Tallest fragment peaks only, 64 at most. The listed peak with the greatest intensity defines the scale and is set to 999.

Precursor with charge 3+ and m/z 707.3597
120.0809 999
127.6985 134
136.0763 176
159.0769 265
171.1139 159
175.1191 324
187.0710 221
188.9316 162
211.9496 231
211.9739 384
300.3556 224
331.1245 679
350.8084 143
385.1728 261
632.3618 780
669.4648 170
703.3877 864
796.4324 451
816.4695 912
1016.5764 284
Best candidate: TNDVAGDGTTTATVLAQAMIR[Methyl] - doubtful
Neutral mass: 2119.057 Da
Peaks accounted for: 632.3618 y5, 703.3877 y6, 816.4695 y7, 1016.5764 y9, 331.1245 b3, 159.0769 GT internal

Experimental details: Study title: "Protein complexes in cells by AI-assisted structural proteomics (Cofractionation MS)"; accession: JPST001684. The sample was taken from Bacillus subtilis subsp. subtilis str. 168. Sample conditions: strain: 168. Protease used: trypsin. Recorded on Q Exactive.